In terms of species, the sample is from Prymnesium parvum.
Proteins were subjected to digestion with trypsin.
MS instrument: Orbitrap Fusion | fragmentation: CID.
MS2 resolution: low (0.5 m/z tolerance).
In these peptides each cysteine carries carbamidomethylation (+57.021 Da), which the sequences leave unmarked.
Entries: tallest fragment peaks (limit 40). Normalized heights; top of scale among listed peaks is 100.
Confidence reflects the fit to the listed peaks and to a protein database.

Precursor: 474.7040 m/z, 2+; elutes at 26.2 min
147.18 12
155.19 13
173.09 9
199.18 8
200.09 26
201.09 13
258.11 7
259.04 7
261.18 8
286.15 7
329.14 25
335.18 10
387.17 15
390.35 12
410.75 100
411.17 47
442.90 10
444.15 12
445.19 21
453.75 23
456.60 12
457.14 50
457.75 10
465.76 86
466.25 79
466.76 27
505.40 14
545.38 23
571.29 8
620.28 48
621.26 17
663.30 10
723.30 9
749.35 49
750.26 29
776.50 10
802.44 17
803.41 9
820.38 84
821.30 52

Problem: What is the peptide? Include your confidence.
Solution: GAAEDDGWK, very high

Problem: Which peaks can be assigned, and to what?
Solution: 147.18 y1, 390.35 y3, 505.40 y4, 620.28 y5, 749.35 y6, 820.38 y7, 410.75 y7(2+), 200.09 b3, 329.14 b4, 444.15 b5, 802.44 b8 or y7-H2O, 465.76 parent-H2O(2+), 621.26 y5 isotope, 750.26 y6 isotope, 821.30 y7 isotope

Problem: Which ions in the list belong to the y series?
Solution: y1, y3, y4, y5, y6 and y7.